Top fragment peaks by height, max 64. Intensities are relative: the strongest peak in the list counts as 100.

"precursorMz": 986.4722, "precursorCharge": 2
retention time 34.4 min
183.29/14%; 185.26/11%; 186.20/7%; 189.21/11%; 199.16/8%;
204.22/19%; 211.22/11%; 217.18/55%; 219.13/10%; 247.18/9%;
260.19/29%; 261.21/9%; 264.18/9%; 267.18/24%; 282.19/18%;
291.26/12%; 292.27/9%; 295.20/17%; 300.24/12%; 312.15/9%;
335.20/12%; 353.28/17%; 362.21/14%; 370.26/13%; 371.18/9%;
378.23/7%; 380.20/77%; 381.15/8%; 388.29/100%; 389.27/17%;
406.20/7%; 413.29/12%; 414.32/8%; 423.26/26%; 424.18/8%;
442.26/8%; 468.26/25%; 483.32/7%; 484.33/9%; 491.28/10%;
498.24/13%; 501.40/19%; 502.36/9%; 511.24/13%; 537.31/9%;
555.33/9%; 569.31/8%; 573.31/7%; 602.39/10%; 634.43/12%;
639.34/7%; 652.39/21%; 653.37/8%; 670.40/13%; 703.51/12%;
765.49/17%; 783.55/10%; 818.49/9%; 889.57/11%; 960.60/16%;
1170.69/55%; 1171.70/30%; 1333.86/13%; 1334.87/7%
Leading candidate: SEYMQYPIAADTTLPSGK 99%
Mods: none | Cleavages seen: 15 of 17 | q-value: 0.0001 | Protein: Nucleolar protein 58 (413935, A0A7M7GVE0) | Observed mass: 1970.930 Da
Peak identities:
| m/z | ion |
|---|---|
| 189.21 | a2 |
| 199.16 | b2-18 |
| 204.22 | y2 |
| 217.18 | b2 |
| 291.26 | y3 |
| 362.21 | b3-18 |
| 370.26 | y4-18 |
| 380.20 | b3 |
| 381.15 | b3 13C |
| 388.29 | y4 |
| 389.27 | y4 13C |
| 484.33 | y5-17 |
| 501.40 | y5 |
| 502.36 | y5 13C |
| 511.24 | b4 |
| 537.31 | y11^2+ |
| 602.39 | y6 |
| 639.34 | b5 |
| 703.51 | y7 |
| 818.49 | y8 |
| 889.57 | y9 |
| 960.60 | y10 |
| 1170.69 | y12 |
| 1171.70 | y12 13C |
| 1333.86 | y13 |
| 1334.87 | y13 13C |

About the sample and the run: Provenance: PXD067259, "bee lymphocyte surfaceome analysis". Species of origin: Apis mellifera. Experimental condition: material: hemocytes; extract: cell-surface tryptic shaving peptides. Enzyme: trypsin. Spectra from Orbitrap Exploris 240, fragmentation method HCD. MS2 resolution: low (0.5 m/z tolerance).